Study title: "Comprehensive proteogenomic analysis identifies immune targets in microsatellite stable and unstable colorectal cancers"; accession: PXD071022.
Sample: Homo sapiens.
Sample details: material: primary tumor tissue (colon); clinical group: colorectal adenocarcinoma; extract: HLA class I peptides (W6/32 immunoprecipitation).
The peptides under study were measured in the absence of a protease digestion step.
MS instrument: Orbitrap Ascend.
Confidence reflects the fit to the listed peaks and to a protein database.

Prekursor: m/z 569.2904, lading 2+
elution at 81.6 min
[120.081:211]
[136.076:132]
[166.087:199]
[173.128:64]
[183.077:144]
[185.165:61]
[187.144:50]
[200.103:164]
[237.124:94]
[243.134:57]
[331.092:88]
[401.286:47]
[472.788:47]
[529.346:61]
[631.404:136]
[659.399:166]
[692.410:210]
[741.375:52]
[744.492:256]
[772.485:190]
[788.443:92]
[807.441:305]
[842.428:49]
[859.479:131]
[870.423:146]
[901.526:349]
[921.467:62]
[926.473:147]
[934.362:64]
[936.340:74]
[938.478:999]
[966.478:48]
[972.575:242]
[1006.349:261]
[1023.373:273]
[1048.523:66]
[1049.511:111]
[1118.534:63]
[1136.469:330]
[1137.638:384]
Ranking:
#1 AQMDYQLRL 99%
Modified residues: none
Calculated mass: 1136.5648 Da
Share of listed intensity explained: 34%
Bond coverage: 5 of 8
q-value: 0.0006
From protein: MPN domain-containing protein (MPND, Q8N594)
Organism: Homo sapiens
Matched peaks:
136.076 → Imm-Y
183.077 → b2-NH3+
200.103 → b2+
401.286 → y3+
529.346 → y4+
692.410 → y5+
807.441 → y6+
938.478 → y7+
1048.523 → y8-H2O+
1049.511 → y8-NH3+